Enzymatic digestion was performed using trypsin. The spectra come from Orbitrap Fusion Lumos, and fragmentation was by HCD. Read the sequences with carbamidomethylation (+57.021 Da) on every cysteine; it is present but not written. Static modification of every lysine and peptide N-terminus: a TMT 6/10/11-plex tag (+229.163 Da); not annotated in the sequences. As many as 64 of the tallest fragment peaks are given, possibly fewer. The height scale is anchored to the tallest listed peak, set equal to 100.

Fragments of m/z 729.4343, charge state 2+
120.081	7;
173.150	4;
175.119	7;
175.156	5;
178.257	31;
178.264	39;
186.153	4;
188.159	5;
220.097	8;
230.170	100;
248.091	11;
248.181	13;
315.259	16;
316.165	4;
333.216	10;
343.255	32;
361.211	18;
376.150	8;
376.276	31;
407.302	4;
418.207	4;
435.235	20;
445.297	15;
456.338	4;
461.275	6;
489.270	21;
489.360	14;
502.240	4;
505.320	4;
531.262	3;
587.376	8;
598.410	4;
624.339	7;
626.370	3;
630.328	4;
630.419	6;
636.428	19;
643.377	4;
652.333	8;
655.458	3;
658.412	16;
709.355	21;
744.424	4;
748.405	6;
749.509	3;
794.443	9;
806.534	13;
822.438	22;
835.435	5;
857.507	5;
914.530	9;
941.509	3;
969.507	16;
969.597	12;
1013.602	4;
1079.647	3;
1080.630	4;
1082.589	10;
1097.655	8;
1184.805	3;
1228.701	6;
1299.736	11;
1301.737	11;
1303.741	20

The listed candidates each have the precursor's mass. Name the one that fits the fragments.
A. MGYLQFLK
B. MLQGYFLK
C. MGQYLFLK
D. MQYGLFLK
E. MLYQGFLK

Option D: MQYGLFLK. Count the b and y ions that match: 8 for A, 8 for B, 10 for C, 14 for D and 8 for E.

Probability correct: 99%
Peaks accounted for:
Imm-F 120.081
cleaved tag 230.170
a1 333.216
b1 361.211
y1 376.276
a2 461.275
b2 489.270
y2 489.360
a3 624.339
y3 636.428
b3 652.333
b4 709.355
y4 749.509
a5 794.443
y5 806.534
b5 822.438
a6 941.509
b6 969.507
y6 969.597
y7-NH3 1080.630
b7 1082.589
y7 1097.655